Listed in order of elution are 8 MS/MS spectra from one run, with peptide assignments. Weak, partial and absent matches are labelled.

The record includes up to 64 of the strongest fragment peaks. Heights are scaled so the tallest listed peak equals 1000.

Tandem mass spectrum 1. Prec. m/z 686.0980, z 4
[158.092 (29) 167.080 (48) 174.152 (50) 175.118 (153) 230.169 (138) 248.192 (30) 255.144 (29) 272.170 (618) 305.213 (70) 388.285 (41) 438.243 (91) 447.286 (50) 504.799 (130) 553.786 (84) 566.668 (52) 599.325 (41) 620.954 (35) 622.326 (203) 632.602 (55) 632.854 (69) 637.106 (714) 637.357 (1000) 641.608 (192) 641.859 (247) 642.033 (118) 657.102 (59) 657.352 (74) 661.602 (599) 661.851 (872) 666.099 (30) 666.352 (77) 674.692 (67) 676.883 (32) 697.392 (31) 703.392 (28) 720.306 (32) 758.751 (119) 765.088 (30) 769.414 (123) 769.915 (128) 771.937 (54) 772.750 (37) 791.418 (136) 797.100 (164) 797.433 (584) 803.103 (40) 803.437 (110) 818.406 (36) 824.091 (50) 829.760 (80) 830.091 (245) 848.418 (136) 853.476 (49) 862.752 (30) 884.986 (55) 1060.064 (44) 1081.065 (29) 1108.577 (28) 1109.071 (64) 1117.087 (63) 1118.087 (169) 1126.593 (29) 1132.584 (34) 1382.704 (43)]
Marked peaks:
- 158.092: y1-NH3
- 175.118: y1
- 255.144: y2-NH3
- 272.170: y2
- 305.213: tag ion
- 438.243: y4-H3PO4
- 447.286: b3-H3PO4²⁺
- 504.799: b4-H3PO4²⁺
- 553.786: b4²⁺
- 599.325: b8³⁺
- 622.326: y6-H3PO4
- 661.602: precursor-H3PO4⁴⁺
- 661.851: precursor-H3PO4⁴⁺ isotope
- 674.692: b10³⁺
- 720.306: y6
- 769.414: y12-H3PO4²⁺
- 769.915: y12-H3PO4²⁺ isotope
- 818.406: y12²⁺
- 848.418: y8-H3PO4
- 1060.064: b11²⁺
- 1126.593: y15-H2O²⁺
Possible identities:
- [TMTpro]-S[Phospho]K[TMTpro]SDGEAK[TMTpro]PEPSPS[Phospho]PR [possible]
- [TMTpro]-SK[TMTpro]S[Phospho]DGEAK[TMTpro]PEPSPS[Phospho]PR [unlikely]
Protein's organism: Homo sapiens

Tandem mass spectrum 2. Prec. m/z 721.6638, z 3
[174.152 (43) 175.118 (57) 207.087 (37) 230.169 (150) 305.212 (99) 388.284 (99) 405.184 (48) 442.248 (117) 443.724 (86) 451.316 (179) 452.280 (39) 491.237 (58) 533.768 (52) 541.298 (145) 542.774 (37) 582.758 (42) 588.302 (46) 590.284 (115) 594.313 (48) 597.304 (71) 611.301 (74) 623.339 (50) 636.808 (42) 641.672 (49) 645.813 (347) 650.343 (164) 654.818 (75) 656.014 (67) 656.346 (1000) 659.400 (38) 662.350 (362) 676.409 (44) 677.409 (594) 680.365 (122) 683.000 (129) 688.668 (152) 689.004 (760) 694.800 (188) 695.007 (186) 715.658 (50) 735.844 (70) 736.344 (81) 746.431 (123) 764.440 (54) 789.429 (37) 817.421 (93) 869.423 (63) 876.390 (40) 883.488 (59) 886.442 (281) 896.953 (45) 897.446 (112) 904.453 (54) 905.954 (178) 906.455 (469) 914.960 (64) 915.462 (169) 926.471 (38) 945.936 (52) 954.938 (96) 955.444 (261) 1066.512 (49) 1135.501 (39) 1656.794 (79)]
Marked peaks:
- 305.212: tag ion
- 442.248: y5-H3PO4²⁺
- 443.724: b6-H3PO4²⁺
- 451.316: y1
- 452.280: b1
- 491.237: y5²⁺
- 541.298: y7-H3PO4²⁺
- 542.774: b8-H3PO4²⁺
- 582.758: b8-H2O²⁺
- 590.284: y7²⁺
- 611.301: b9-H3PO4²⁺
- 623.339: b3
- 659.400: y3-H2O
- 662.350: b4-H2O
- 677.409: y3
- 680.365: b4
- 689.004: precursor-H3PO4³⁺
- 694.800: b10-H3PO4²⁺
- 715.658: precursor-H2O³⁺
- 746.431: y4-H3PO4
- 789.429: a5
- 817.421: b5
- 883.488: y5-H3PO4
- 886.442: b6-H3PO4
Possible identities:
- [TMTpro]-FNGGHS[Phospho]PTHS[Phospho]PEK[TMTpro] [confident]
Protein's organism: Homo sapiens

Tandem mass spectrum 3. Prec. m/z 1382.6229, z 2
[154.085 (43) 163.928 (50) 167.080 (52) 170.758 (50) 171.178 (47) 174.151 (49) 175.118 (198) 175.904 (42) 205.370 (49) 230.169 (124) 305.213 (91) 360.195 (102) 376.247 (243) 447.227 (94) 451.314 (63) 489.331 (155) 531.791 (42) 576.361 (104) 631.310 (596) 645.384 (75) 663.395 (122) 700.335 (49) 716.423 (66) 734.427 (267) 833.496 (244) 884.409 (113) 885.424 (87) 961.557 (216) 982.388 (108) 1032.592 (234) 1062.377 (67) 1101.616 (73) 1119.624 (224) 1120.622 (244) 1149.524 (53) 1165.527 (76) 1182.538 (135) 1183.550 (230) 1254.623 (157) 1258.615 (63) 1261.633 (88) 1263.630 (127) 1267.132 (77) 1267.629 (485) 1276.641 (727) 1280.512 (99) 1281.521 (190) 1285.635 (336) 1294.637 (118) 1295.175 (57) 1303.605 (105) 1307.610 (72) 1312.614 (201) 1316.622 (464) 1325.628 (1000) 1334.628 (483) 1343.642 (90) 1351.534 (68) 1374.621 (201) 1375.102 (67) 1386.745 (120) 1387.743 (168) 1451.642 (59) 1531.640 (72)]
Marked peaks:
- 175.118: y1
- 305.213: tag ion
- 360.195: y3
- 376.247: b1
- 447.227: y4
- 489.331: b2
- 576.361: b3
- 631.310: y6
- 645.384: b4-H2O
- 663.395: b4
- 700.335: y7-H3PO4
- 716.423: b5-H2O
- 734.427: b5
- 833.496: b6
- 884.409: y9-H3PO4
- 961.557: b7
- 982.388: y9
- 1032.592: b8
- 1101.616: b9-H2O
- 1119.624: b9
- 1120.622: b9 isotope
- 1182.538: y13-H3PO4
- 1280.512: y13
- 1386.745: b12-H3PO4
- 1387.743: b12-H3PO4 isotope
Possible identities:
- [TMTpro]-ALSSAVQASPTS[Phospho]PGGSPSS[Phospho]PSSGQR [probable]
Protein's organism: Homo sapiens

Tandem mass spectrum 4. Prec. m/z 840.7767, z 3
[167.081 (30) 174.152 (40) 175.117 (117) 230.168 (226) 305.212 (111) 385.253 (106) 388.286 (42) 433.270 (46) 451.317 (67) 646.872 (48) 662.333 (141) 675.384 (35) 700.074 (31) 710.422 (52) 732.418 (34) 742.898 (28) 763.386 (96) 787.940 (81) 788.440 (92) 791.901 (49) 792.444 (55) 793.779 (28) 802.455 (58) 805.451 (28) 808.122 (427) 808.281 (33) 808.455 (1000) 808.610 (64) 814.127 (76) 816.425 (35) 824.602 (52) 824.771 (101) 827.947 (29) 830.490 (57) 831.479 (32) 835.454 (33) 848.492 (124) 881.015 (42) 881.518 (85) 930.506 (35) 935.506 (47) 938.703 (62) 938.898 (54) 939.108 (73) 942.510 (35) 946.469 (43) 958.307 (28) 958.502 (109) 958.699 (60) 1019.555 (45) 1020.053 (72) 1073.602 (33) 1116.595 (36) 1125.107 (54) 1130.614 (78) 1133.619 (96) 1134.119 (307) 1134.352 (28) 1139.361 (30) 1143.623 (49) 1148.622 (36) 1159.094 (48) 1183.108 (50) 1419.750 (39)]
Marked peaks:
- 175.117: y1
- 305.212: tag ion
- 385.253: y3
- 433.270: b1
- 646.872: b6²⁺
- 662.333: b3
- 675.384: b7²⁺
- 763.386: b4
- 787.940: b9²⁺
- 788.440: b9²⁺ isotope
- 808.122: precursor-H3PO4³⁺
- 808.455: precursor-H3PO4³⁺ isotope
- 827.947: b10-NH3²⁺
- 830.490: y13-H3PO4²⁺
- 848.492: y8-H3PO4
- 881.015: y14-H3PO4²⁺
- 881.518: y14-H3PO4²⁺ isotope
- 935.506: b12²⁺
- 946.469: y8
- 1019.555: b14-H3PO4²⁺
- 1020.053: b14-H3PO4²⁺ isotope
- 1073.602: y10-H3PO4
- 1130.614: y11-H3PO4
Possible identities:
- [TMTpro]-QNDTPK[TMTpro]GPQPPTVS[Phospho]PIR [probable]
- [TMTpro]-QNDTPK[TMTpro]GPQPPT[Phospho]VSPIR [unlikely]
Protein's organism: Homo sapiens

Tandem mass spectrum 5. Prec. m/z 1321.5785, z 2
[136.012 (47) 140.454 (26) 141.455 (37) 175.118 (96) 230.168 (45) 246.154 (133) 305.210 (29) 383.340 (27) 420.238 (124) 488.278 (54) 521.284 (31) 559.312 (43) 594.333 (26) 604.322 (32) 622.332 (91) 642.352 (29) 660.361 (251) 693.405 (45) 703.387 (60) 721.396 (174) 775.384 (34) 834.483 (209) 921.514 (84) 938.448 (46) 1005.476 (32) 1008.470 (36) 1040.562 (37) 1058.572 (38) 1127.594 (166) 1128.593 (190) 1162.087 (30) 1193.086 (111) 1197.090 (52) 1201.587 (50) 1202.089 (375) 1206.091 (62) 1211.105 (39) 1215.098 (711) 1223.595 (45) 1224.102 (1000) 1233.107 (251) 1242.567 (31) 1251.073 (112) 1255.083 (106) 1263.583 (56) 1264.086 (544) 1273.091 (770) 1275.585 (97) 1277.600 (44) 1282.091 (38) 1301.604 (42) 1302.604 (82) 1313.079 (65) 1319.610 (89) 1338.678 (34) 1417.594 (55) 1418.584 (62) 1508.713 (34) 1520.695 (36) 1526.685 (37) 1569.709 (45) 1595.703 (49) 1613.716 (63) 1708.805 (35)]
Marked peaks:
- 175.118: y1
- 246.154: y2
- 305.210: tag ion
- 420.238: b1
- 488.278: y4
- 521.284: b2
- 559.312: y5
- 594.333: a3
- 604.322: b3-H2O
- 622.332: b3
- 642.352: y6-H2O
- 660.361: y6
- 693.405: a4
- 703.387: b4-H2O
- 721.396: b4
- 775.384: y7
- 834.483: b5
- 921.514: b6
- 938.448: y8
- 1040.562: b7-H2O
- 1058.572: b7
- 1127.594: b8-H3PO4
- 1128.593: b8-H3PO4 isotope
- 1319.610: y12-H3PO4
- 1338.678: b10-H3PO4
- 1417.594: y12
- 1520.695: b11-NH3
Possible identities:
- [TMTpro]-DTTVISHS[Phospho]PNTS[Phospho]YDTALEAR [likely]
- [TMTpro]-DTTVISHS[Phospho]PNT[Phospho]SYDTALEAR [unlikely]

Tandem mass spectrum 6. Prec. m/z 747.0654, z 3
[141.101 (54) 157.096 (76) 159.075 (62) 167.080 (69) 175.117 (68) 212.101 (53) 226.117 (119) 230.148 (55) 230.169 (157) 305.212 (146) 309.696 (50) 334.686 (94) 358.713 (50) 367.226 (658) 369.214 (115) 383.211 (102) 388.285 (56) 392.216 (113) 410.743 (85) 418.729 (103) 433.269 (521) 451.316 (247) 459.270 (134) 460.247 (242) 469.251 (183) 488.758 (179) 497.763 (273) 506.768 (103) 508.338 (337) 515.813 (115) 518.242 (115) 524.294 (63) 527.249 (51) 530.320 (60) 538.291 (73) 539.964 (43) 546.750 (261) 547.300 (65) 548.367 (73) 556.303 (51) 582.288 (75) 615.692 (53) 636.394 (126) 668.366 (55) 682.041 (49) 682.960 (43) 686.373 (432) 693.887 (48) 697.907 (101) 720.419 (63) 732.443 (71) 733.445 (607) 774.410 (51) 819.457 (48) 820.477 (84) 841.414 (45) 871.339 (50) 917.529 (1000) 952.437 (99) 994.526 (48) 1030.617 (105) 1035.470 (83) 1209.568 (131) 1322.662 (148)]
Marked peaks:
- 157.096: int GV
- 159.075: int TG
- 226.117: int PQ
- 305.212: tag ion
- 358.713: y4-NH3²⁺
- 367.226: y4²⁺
- 410.743: y5²⁺
- 433.269: b2
- 451.316: y1
- 459.270: y6²⁺
- 508.338: y2
- 515.813: y7²⁺
- 530.320: b3
- 636.394: y3
- 686.373: b5-H3PO4
- 733.445: y4
- 820.477: y5
- 917.529: y6
- 952.437: b7
- 1030.617: y7
- 1035.470: b8-H2O
- 1209.568: b10
- 1322.662: b11
Possible identities:
- [TMTpro]-GAPSS[Phospho]PATGVLPSPQGK[TMTpro] [likely]
- [TMTpro]-GAPS[Phospho]SPATGVLPSPQGK[TMTpro] [unlikely]
Protein's organism: Homo sapiens

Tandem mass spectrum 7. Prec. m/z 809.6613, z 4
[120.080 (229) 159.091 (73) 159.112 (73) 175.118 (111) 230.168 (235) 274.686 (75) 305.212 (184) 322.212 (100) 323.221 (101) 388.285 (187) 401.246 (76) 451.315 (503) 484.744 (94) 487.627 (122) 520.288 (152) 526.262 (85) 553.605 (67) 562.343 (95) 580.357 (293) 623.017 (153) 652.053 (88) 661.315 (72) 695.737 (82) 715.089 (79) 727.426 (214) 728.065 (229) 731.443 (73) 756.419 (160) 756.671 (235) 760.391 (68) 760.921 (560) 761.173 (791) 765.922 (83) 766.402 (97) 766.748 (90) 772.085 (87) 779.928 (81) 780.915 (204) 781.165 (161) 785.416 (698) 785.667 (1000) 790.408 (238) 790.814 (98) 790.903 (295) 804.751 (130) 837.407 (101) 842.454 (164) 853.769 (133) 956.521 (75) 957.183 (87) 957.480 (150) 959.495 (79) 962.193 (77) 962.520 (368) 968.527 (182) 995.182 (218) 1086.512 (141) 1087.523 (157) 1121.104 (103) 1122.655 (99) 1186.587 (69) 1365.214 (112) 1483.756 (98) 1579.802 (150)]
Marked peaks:
- 120.080: imm. F
- 305.212: tag ion
- 322.212: b3-H3PO4²⁺
- 401.246: b5-H3PO4²⁺
- 451.315: y1
- 484.744: b6-H3PO4²⁺
- 562.343: y2-H2O
- 580.357: y2
- 727.426: y3
- 760.391: b15³⁺
- 779.928: b9-H3PO4²⁺
- 790.408: y11²⁺
- 842.454: y4
- 957.480: y5
- 1086.512: y6
- 1087.523: y6 isotope
- 1579.802: y11
Possible identities:
- [TMTpro]-RLS[Phospho]SAS[Phospho]TGK[TMTpro]PPLSVEDDFEK[TMTpro] [probable]
- [TMTpro]-RLSS[Phospho]AS[Phospho]TGK[TMTpro]PPLSVEDDFEK[TMTpro] [unlikely]
- [TMTpro]-RLS[Phospho]S[Phospho]ASTGK[TMTpro]PPLSVEDDFEK[TMTpro] [unlikely]

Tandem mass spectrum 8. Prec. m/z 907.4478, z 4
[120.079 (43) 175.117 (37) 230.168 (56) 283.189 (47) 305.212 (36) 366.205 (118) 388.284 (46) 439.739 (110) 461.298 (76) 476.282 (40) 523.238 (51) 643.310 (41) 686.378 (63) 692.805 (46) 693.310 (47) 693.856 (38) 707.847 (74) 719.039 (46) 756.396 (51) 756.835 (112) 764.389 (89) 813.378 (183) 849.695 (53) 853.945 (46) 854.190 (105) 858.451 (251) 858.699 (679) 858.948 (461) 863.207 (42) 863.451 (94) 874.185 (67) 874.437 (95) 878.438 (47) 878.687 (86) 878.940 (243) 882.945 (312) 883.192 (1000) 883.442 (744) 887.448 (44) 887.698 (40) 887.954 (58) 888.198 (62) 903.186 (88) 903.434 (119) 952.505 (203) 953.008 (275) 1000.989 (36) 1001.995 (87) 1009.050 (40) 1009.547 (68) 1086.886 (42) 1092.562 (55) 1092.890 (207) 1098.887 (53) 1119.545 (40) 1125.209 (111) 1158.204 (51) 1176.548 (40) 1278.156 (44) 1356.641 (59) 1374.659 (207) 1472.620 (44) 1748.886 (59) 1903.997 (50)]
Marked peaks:
- 120.079: imm. F
- 175.117: y1
- 305.212: tag ion
- 366.205: b4-H3PO4²⁺
- 439.739: b5-H3PO4²⁺
- 523.238: b6-H2O²⁺
- 643.310: y5
- 692.805: b9²⁺
- 693.310: b9²⁺ isotope
- 707.847: b10-H3PO4²⁺
- 719.039: b13³⁺
- 756.396: y6
- 756.835: b10²⁺
- 764.389: b11-H3PO4²⁺
- 813.378: b11²⁺
- 882.945: precursor-H3PO4⁴⁺
- 883.192: precursor-H3PO4⁴⁺ isotope
- 883.442: precursor-H3PO4⁴⁺ 2nd isotope
- 903.186: precursor-NH3⁴⁺
- 903.434: precursor-NH3⁴⁺ isotope
- 952.505: y14-H3PO4²⁺
- 953.008: y14-H3PO4²⁺ isotope
- 1009.050: y15-H3PO4²⁺
- 1009.547: y15-H3PO4²⁺ isotope
- 1176.548: y10-H3PO4
- 1374.659: y12-H3PO4
- 1472.620: y12
- 1903.997: y14-H3PO4
Possible identities:
- [TMTpro]-S[Phospho]RNSFSSYAQLPK[TMTpro]PTSTYS[Phospho]LSSFFR [unlikely]
- [TMTpro]-SRNS[Phospho]FSSYAQLPK[TMTpro]PTSTYS[Phospho]LSSFFR [unlikely]
- [TMTpro]-S[Phospho]RNSFSSYAQLPK[TMTpro]PTS[Phospho]TYSLSSFFR [unlikely]
- [TMTpro]-SRNS[Phospho]FSSYAQLPK[TMTpro]PTS[Phospho]TYSLSSFFR [unlikely]

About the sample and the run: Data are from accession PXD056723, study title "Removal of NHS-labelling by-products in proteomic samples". Organisms in this study: Homo sapiens and Bos taurus. Recorded for this sample: strain: Expi293; material: cell line tryptic peptides; treatment: pooled quench conditions; extract: phosphopeptide enriched (Zr IMAC); pooled channels: Tris, hydroxylamine, methylamine quench. Digest: trypsin. For these measurements the instrument was Orbitrap Ascend and fragmentation was done by HCD.